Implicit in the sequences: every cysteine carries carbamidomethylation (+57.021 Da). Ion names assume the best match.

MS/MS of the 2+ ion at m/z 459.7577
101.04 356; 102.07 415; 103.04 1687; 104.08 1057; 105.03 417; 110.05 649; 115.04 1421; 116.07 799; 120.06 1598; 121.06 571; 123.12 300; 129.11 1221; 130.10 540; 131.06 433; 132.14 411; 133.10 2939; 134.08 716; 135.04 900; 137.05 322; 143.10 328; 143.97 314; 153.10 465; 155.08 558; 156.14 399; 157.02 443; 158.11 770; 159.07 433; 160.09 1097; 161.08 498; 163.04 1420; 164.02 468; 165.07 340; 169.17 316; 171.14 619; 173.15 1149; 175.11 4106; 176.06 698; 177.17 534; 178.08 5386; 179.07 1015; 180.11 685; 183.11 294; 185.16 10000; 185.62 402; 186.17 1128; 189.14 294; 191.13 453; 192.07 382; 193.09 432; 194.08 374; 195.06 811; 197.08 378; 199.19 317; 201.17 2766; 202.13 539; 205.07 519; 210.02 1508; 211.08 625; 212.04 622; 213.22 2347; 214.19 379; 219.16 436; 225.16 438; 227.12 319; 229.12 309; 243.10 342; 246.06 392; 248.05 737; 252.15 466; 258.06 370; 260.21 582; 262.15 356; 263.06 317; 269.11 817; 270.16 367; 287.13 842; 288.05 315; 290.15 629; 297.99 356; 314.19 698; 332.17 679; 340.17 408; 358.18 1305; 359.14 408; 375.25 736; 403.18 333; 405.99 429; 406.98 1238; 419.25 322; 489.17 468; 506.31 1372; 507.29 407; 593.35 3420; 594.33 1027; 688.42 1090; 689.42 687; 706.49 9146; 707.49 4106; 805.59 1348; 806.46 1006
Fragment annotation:
104.08 Imm-M
158.11 y1-NH3
175.11 y1
185.16 a2
213.22 b2
287.13 y2-NH3
358.18 y3-NH3
359.14 y3-NH3 13C
375.25 y3
506.31 y4
507.29 y4 13C
593.35 y5
594.33 y5 13C
688.42 y6-H2O
706.49 y6
707.49 y6 13C
805.59 y7
First choice: LVLSMAER, 0.99
Formula: C39H71N11O12S | Calculated monoisotopic mass: 917.5004 Da | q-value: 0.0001

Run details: The protease here was trypsin. Fragmentation was done with HCD. Fragment tolerance: 0.5 m/z.